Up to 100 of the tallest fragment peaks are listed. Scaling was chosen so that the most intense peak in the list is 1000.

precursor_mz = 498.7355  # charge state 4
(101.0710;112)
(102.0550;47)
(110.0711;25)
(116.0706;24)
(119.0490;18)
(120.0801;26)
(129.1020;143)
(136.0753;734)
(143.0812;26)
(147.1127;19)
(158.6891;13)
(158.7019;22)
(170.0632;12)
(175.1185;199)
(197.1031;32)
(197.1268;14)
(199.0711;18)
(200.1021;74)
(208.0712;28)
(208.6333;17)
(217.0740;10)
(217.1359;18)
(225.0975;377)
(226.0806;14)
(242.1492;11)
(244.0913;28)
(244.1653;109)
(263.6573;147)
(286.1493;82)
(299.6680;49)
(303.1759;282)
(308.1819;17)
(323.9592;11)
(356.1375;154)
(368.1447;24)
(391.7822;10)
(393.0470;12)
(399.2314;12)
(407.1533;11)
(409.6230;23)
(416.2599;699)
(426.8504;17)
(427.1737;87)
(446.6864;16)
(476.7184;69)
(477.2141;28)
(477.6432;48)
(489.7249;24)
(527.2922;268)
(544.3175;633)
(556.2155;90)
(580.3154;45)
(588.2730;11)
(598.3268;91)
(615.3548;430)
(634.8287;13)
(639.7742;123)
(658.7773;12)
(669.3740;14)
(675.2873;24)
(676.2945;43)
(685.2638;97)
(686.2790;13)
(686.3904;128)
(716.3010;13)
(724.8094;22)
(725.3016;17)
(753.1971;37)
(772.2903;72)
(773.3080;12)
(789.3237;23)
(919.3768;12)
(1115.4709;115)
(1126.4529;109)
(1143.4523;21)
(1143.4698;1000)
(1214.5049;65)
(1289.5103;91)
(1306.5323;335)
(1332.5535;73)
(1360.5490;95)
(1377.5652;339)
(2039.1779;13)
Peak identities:
1143.4698,b10
136.0753,imm Y
416.2599,y3
544.3175,y4
615.3548,y5
225.0975,b2
1377.5652,b12
1306.5323,b11
303.1759,y2
527.2922,y4-NH3
175.1185,y1
356.1375,b3
686.3904,y6
1115.4709,a10
101.0710,imm Q
1126.4529,b10-NH3
685.2638,b6
1360.5490,b12-NH3
1289.5103,b11-NH3
598.3268,y5-NH3
556.2155,b5
427.1737,b4
286.1493,y2-NH3
200.1021,int AQ
772.2903,b7
299.6680,y5-NH3++
102.0550,imm E
197.1031,a2
244.0913,int NE
143.0812,int AA
110.0711,imm H
724.8094,b13++
208.6333,y3++
308.1819,y5++
226.0806,int NE-H2O
399.2314,y3-NH3
407.1533,int NEY
242.1492,int QL
Peptide: SHMAEESKNEYAAQLQR
Probability correct: 99%
Theoretical neutral mass: 1990.9167 Da | Mass error: -1.9 ppm | Share of listed intensity explained: 82% | Cleavages seen: 13 of 16 | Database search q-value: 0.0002 | From protein: Cdc42-interacting protein 4 (TRIP10, Q15642) | Position in protein: 180-196 | Species: Homo sapiens | Precursor neutral mass: 1990.913 Da

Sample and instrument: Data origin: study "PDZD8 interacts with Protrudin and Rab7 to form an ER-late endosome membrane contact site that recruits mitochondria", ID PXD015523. The sample analysed here came from Homo sapiens. The sample: strain: HCT116; material: cells; treatment: DSP crosslinking; extract: immunoprecipitation, on-bead tryptic digest. enzyme=trypsin. The peptides were measured on Q Exactive Plus. The software merged each recognised isotope cluster into one peak at charge 1.